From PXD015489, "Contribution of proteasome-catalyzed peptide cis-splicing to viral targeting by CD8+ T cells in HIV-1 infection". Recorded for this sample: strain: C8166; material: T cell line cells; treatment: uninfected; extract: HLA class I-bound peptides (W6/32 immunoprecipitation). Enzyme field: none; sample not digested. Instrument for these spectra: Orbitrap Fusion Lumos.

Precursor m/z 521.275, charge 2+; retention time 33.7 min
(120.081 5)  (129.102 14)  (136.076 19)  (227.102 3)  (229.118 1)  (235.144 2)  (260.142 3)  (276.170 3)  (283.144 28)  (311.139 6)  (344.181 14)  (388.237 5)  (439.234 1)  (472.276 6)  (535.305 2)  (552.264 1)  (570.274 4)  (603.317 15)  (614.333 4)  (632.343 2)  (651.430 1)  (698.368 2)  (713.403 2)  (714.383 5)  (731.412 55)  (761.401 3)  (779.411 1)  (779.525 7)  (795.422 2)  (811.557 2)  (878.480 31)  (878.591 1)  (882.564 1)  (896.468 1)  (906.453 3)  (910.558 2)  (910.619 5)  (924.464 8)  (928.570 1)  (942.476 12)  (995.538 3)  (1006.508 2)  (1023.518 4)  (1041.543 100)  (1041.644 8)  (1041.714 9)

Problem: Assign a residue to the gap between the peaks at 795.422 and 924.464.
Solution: The gap comes to 129.042. The residue that fits is glutamate (E), residue mass 129.043.

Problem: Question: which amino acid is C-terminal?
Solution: Valine, i.e. V.

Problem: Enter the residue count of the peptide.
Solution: Residues: 8.

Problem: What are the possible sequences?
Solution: {"YFKMKPEV": "firm"}

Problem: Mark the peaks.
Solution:
1041.543: p
731.412: y6
878.480: y7
283.144: a2
136.076: immonium Y
603.317: y5
344.181: y3
924.464: b7
311.139: b2
472.276: y4
388.237: int(KMK)
120.081: immonium F
714.383: y6-NH3
570.274: b4
227.102: int(PE)
276.170: int(FK)
906.453: b7-H2O
260.142: int(KM)
713.403: y6-H2O
698.368: b5
535.305: int(FKMK)
795.422: b6
439.234: b3
552.264: b4-H2O
229.118: y2-H2O
896.468: a7

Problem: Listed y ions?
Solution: y3, y4, y5, y6 and y7.

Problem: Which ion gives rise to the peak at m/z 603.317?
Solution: Assignment for m/z 603.317: y5, i.e. the last 5 residues (MKPEV), charge 1+.